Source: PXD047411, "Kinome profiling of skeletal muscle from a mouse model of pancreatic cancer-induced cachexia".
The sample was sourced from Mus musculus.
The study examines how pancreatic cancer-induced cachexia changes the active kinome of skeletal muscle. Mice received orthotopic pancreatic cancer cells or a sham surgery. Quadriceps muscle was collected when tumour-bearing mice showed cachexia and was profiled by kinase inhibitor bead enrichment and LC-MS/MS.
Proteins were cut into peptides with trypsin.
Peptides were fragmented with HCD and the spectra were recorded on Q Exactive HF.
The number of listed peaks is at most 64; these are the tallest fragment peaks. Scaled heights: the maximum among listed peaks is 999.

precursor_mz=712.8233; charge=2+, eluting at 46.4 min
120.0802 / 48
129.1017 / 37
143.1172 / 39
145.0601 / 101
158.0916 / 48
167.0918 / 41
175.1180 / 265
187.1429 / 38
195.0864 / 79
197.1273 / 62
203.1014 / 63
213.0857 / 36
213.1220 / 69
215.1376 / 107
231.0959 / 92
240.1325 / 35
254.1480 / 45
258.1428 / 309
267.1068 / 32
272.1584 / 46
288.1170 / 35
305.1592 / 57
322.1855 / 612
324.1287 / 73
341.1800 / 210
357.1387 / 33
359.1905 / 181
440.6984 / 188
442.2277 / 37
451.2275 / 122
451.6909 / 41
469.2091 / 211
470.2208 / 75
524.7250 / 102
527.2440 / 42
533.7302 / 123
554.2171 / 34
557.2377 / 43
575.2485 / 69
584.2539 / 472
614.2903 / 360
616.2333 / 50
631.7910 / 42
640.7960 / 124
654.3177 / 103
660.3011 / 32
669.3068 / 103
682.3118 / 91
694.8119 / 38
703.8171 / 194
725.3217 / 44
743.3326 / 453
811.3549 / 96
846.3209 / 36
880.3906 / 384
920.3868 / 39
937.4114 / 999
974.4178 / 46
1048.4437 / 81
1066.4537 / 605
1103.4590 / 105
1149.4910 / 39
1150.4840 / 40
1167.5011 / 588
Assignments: 120.0802 = immonium F, 145.0601 = b2, 158.0916 = y1-NH3, 167.0918 = internal-GH-CO, 175.1180 = y1, 187.1429 = internal-LT-CO, 195.0864 = internal-GH, 197.1273 = internal-LT-H2O, 203.1014 = internal-TE-CO, 213.0857 = internal-TE-H2O, 215.1376 = internal-LT, 231.0959 = internal-TE, 240.1325 = b3-H2O, 254.1480 = internal-GLT-H2O, 258.1428 = b3, 267.1068 = internal-HE, 272.1584 = internal-GLT, 288.1170 = internal-TEG, 305.1592 = y2-NH3, 322.1855 = y2, 324.1287 = internal-EGH, 341.1800 = b4-H2O, 359.1905 = b4, 440.6984 = y6++, 451.2275 = y3, 469.2091 = y7++, 470.2208 = b5-H2O, 524.7250 = y8-H2O++, 527.2440 = b6-H2O, 533.7302 = y8++, 575.2485 = y9-H2O++, 584.2539 = y9++, 614.2903 = y4, 631.7910 = y10-H2O++, 640.7960 = y10++, 654.3177 = a7, 660.3011 = y11-H2O++, 669.3068 = y11++, 682.3118 = b7, 703.8171 = precursor-H2O++, 725.3217 = y5-H2O, 743.3326 = y5, 811.3549 = b8, 880.3906 = y6, 920.3868 = y7-NH3, 937.4114 = y7, 974.4178 = b9, 1048.4437 = y8-H2O, 1066.4537 = y8, 1103.4590 = b10, 1149.4910 = y9-H2O, 1150.4840 = y9-NH3, 1167.5011 = y9
Ranking:
* SGLTEGHEYEFR 99%
Modifications: none | Error: -3.3 ppm | Explained intensity: 95% | Backbone bonds with an ion: 11 of 11 | Protein match: Titin (Ttn, A2ASS6) | Position in protein: 23506-23517 | Organism: Mus musculus | Stretches of unproven order: none